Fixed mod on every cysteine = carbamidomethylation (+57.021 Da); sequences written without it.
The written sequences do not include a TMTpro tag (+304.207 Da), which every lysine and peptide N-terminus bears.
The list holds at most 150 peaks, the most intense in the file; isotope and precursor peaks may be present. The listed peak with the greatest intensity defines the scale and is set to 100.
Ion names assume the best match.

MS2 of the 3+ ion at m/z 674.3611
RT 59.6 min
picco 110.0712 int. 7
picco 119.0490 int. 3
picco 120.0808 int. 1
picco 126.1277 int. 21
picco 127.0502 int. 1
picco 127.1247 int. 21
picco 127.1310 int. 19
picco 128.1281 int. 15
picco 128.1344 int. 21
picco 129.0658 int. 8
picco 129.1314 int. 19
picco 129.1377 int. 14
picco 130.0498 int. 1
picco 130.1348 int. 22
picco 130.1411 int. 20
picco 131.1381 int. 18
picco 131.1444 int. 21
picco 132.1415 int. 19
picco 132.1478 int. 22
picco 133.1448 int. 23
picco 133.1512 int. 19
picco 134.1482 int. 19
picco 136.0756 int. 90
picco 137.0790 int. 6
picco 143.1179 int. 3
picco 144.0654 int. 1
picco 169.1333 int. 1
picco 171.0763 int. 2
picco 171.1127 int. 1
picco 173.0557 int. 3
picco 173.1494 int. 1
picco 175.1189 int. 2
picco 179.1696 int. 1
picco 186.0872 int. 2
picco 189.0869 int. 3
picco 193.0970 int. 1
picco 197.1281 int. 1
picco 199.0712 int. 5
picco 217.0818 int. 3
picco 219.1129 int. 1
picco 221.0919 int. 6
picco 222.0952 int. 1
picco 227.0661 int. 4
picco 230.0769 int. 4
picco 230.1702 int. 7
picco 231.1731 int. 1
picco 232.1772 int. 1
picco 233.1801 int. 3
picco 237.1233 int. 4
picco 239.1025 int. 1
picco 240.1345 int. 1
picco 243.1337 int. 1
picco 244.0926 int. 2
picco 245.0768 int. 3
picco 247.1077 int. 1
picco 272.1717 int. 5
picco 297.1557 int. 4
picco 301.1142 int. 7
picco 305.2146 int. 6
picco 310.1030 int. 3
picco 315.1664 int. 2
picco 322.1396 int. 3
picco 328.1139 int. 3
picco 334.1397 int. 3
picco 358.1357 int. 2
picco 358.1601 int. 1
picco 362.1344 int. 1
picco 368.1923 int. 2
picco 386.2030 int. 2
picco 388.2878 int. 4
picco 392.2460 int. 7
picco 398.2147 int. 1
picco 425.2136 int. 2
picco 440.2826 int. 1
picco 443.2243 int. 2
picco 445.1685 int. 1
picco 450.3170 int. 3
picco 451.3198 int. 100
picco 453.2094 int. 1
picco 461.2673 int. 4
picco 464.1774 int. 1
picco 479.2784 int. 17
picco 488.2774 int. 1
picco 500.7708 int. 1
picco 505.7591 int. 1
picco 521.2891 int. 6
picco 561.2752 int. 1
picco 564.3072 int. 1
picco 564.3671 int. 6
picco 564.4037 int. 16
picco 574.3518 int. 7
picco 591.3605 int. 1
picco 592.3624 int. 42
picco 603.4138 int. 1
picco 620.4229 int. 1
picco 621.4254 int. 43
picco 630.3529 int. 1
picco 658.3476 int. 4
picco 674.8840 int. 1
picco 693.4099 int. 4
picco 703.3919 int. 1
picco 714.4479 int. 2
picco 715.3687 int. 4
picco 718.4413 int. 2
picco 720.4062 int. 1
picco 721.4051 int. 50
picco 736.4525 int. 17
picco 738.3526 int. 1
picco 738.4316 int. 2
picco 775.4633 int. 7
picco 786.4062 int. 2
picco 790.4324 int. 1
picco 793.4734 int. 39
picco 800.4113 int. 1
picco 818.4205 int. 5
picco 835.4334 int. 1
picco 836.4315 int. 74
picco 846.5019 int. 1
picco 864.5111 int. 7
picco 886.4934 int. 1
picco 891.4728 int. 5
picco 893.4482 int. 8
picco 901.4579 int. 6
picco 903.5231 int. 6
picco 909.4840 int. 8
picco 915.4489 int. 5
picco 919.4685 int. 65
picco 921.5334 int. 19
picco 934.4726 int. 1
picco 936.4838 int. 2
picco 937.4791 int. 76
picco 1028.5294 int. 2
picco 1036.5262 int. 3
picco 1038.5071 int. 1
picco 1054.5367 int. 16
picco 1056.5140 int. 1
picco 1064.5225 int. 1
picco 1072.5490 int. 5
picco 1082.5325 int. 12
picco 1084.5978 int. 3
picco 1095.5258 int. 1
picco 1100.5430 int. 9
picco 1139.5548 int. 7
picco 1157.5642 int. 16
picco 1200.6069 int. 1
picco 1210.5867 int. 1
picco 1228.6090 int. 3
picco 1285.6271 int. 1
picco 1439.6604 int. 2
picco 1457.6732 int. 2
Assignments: 126.1277 reporter, 127.1247 reporter, 127.1310 reporter, 128.1281 reporter, 128.1344 reporter, 129.0658 internal GA, 129.1314 reporter, 129.1377 reporter, 130.1348 reporter, 130.1411 reporter, 131.1381 reporter, 131.1444 reporter, 132.1415 reporter, 132.1478 reporter, 133.1448 reporter, 133.1512 reporter, 134.1482 reporter, 136.0756 imm. Y, 137.0790 imm. Y+i, 143.1179 internal GL-CO, 171.1127 internal GL, 173.0557 internal GD, 186.0872 internal GAG, 189.0869 internal DT-CO, 193.0970 internal YG-CO, 199.0712 internal DT-H2O, 217.0818 internal DT, 221.0919 internal YG, 222.0952 internal YG+i, 227.0661 internal ED-H2O, 230.0769 internal GDG, 243.1337 internal LE, 244.0926 internal AGD, 245.0768 internal ED, 301.1142 internal GAGD, 305.2146 intact tag, 322.1396 internal TYG, 358.1601 internal LED, 392.2460 b1, 451.3198 y1, 461.2673 y7(2+), 479.2784 b2, 564.3671 a3, 564.4037 y2, 574.3518 b3-H2O, 592.3624 b3, 603.4138 y3-H2O, 621.4254 y3, 693.4099 a4, 703.3919 b4-H2O, 718.4413 y4-H2O, 721.4051 b4, 736.4525 y4, 775.4633 y5-H2O, 793.4734 y5, 818.4205 b5-H2O, 836.4315 b5, 846.5019 y6-H2O, 864.5111 y6, 903.5231 y7-H2O, 909.4840 a6, 919.4685 b6-H2O, 921.5334 y7, 937.4791 b6, 1072.5490 a7, 1082.5325 b7-H2O, 1084.5978 y8, 1100.5430 b7, 1139.5548 b8-H2O, 1157.5642 b8, 1200.6069 a9, 1210.5867 b9-H2O, 1228.6090 b9, 1285.6271 b10, 1439.6604 b12-H2O, 1457.6732 b12
First choice: SSLEDTYGAGDGLK
Conf.: firm
Elemental formula: C75[13C]14H143N17[15N]4O31
Theoretical neutral mass: 2020.0610 Da
Error: +0.2 ppm
Cleavages seen: 13 of 13
Order not shown by the fragments: none

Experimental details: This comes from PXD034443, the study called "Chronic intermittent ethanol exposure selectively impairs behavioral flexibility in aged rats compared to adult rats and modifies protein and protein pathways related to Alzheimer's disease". This sample is of Rattus norvegicus origin. Conditions of this sample: material: hippocampus; time: young adult (8 weeks old at start); tmt mix: ethanol gavage and water gavage rats; fraction: 18. For digestion, trypsin was used. The instrument used was Q Exactive HF.